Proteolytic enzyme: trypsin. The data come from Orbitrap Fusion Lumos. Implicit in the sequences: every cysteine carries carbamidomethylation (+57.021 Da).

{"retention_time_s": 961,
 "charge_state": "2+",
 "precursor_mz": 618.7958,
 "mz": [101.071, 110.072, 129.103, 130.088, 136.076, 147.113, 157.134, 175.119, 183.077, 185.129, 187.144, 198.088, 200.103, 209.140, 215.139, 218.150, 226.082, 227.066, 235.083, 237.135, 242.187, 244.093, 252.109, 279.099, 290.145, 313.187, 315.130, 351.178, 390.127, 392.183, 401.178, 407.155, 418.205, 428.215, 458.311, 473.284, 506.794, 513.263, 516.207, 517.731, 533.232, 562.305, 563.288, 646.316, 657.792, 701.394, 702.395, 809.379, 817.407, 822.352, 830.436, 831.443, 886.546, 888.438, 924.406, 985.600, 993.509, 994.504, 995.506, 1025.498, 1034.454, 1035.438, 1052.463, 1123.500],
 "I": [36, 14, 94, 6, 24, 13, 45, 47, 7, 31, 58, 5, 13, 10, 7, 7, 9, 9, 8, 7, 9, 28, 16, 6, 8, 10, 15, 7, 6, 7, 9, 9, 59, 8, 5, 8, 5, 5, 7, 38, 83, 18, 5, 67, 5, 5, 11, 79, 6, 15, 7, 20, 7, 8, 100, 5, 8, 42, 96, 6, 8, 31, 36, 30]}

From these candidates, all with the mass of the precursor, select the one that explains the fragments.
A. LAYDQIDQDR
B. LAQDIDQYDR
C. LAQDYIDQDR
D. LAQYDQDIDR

Candidate C, LAQDYIDQDR.

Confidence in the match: 99%
Peaks accounted for:
| m/z | ion |
|---|---|
| 101.071 | imm(Q) |
| 136.076 | imm(Y) |
| 157.134 | a2 |
| 175.119 | y1 |
| 185.129 | b2 |
| 200.103 | int. AQ |
| 244.093 | int. QD |
| 279.099 | int. DY |
| 290.145 | y2 |
| 313.187 | b3 |
| 315.130 | int. AQD |
| 392.183 | int. DYI |
| 401.178 | y3-NH3 |
| 407.155 | int. QDY |
| 418.205 | y3 |
| 428.215 | b4 |
| 516.207 | y4-NH3 |
| 517.731 | y8-H2O++ |
| 533.232 | y4 |
| 646.316 | y5 |
| 809.379 | y6 |
| 924.406 | y7 |
| 1034.454 | y8-H2O |
| 1035.438 | y8-NH3 |
| 1052.463 | y8 |
| 1123.500 | y9 |